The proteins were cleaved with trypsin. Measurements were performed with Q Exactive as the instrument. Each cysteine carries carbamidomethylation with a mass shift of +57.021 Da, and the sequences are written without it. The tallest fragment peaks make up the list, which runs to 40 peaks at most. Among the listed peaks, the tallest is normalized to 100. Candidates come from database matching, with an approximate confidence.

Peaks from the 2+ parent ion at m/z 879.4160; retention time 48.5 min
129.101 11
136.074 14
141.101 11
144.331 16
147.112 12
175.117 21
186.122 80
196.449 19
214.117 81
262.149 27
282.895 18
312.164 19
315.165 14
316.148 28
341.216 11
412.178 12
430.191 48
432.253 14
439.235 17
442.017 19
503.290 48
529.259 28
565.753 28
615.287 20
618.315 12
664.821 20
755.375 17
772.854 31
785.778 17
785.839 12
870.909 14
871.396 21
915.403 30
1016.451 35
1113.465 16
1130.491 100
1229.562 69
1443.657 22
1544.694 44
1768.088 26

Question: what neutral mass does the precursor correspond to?
Mass (neutral) 1756.817 Da, computed as (m/z − 1.00728) × 2.

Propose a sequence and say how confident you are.
1. NVTDVVNTCHDAGISR (0.99)

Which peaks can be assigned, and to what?
y1 at 175.117 | a2 at 186.122 | b2 at 214.117 | y2 at 262.149 | b3 at 315.165 | VTD internal at 316.148 | b4-H2O at 412.178 | b4 at 430.191 | y4 at 432.253 | y5 at 503.290 | b5 at 529.259 | y10++ at 565.753 | y11++ at 615.287 | y6 at 618.315 | y12++ at 664.821 | y7 at 755.375 | y14++ at 772.854 | y8 at 915.403 | y9 at 1016.451 | y10-NH3 at 1113.465 | y10 at 1130.491 | y11 at 1229.562 | y13 at 1443.657 | y14 at 1544.694

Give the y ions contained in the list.
y1, y2, y4, y5, y6, y7, y8, y9, y10, y11, y12, y13 and y14.

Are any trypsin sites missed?
There are none.